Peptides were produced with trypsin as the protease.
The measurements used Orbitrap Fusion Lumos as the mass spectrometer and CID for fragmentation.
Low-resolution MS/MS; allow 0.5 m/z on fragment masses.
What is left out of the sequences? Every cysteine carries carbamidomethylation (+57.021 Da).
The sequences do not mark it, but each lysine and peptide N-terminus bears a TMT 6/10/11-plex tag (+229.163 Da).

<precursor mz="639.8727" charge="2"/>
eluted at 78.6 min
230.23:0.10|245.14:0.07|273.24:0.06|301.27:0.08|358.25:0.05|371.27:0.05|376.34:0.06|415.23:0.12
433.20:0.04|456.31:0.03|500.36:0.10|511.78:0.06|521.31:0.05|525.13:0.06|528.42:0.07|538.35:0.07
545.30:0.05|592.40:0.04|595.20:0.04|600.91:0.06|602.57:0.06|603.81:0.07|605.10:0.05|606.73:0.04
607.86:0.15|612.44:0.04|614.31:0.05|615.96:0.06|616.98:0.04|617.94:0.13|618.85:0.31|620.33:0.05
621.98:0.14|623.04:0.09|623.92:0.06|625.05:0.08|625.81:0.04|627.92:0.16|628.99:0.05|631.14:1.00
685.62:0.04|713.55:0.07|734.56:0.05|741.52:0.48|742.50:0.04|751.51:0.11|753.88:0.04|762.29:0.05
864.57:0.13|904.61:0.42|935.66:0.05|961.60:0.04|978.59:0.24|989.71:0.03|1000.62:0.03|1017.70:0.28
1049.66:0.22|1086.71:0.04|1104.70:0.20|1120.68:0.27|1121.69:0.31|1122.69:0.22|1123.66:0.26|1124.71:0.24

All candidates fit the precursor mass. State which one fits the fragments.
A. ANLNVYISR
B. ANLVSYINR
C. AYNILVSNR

Answer: A
b and y ions matched: 13 for A, 9 for B and 4 for C.

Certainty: 99%
Peak assignments: parent-H2O^2 at 631.14, b5 at 741.52, b6 at 904.61, b7 at 1017.70, y8 at 978.59, b8 at 1104.70, y7 at 864.57, b2 at 415.23, y6 at 751.51, a3 at 500.36, b1 at 301.27, b3 at 528.42, y2-NH3 at 245.14, a5 at 713.55, y4 at 538.35, y6^2 at 376.34, a1 at 273.24, y4-NH3 at 521.31, y5-NH3 at 620.33, y3-NH3 at 358.25, b8-H2O at 1086.71, y8-NH3 at 961.60, b5 isotope at 742.50, b7-NH3 at 1000.62, a7 at 989.71